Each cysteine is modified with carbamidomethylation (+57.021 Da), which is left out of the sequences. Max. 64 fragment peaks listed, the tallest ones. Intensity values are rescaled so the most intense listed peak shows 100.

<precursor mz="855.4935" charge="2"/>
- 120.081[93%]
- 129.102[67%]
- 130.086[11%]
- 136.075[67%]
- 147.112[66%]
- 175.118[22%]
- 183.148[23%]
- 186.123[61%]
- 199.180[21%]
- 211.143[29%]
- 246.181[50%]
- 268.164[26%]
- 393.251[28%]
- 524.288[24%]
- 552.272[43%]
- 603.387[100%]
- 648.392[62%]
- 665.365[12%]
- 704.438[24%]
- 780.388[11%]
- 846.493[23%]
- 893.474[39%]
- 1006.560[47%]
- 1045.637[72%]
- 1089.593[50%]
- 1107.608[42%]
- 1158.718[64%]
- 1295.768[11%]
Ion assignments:
147.112  y1
246.181  y2
393.251  y3
603.387  y5
704.438  y6
1045.637  y9
1158.718  y10
1295.768  y11
648.392  y11++
552.272  b5
665.365  b6
780.388  b7
893.474  b8
1006.560  b9
1107.608  b10
129.102  y1-H2O
130.086  y1-NH3
268.164  b3-H2O
1089.593  b10-H2O
524.288  a5
846.493  parent-H2O++
183.148  int. PL-CO
211.143  int. PL
120.081  Imm-F
Proposed peptide: ATLEHLDLLTPLFVK (0.50) or ATLEHLDLITPLFVK (0.50)
Mass alone cannot separate the I and L versions.

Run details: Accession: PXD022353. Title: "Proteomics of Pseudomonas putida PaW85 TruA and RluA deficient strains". organism=Pseudomonas putida KT2440. Conditions of this sample: strain: PaW85 (KT2440 isogenic); material: whole cells; genotype: wild type; medium: M9 glucose + casamino acids; time: mid-log phase. The enzyme used for digestion was trypsin. Instrument = LTQ Orbitrap XL.